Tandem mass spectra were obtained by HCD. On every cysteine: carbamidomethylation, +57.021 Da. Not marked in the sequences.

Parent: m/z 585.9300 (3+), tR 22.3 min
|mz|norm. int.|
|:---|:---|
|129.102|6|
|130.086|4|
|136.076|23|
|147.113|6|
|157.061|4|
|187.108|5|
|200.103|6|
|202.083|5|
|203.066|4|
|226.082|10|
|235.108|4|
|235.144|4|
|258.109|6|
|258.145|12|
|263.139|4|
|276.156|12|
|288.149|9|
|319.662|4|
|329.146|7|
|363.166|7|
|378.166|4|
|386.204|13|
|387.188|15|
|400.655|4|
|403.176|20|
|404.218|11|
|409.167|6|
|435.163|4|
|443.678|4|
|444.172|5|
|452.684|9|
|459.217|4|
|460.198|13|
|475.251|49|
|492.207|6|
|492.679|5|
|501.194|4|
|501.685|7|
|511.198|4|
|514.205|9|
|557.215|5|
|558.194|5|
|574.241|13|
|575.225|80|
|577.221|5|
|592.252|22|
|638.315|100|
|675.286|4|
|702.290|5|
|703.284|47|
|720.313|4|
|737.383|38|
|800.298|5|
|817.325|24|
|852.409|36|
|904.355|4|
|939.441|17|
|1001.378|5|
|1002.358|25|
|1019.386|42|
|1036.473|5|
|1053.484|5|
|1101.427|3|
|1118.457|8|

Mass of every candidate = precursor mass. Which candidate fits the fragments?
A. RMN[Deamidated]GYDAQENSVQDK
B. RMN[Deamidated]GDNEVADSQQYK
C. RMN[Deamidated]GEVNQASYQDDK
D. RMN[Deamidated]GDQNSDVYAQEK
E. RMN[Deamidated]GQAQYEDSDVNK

D.

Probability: 0.90
Marked peaks:
147.113 y1
276.156 y2
404.218 y3
475.251 y4
638.315 y5
319.662 y5++
737.383 y6
852.409 y7
939.441 y8
1053.484 y9
288.149 b2
403.176 b3
460.198 b4
575.225 b5
703.284 b6
817.325 b7
409.167 b7++
904.355 b8
452.684 b8++
1019.386 b9
1118.457 b10
129.102 y1-H2O
130.086 y1-NH3
258.145 y2-H2O
386.204 y3-H2O
387.188 y3-NH3
557.215 b5-H2O
558.194 b5-NH3
800.298 b7-NH3
400.655 b7-NH3++
443.678 b8-H2O++
444.172 b8-NH3++
1001.378 b9-H2O
1002.358 b9-NH3
501.194 b9-H2O++
501.685 b9-NH3++
1101.427 b10-NH3
675.286 a6
200.103 int(AQ)
202.083 int(NS)
203.066 int(SD)
235.108 int(YA)
235.144 int(VY-CO)
258.109 int(QE)
263.139 int(VY)
329.146 int(AQE)
363.166 int(YAQ)
378.166 int(DVY)
492.207 int(YAQE)
136.076 imm Y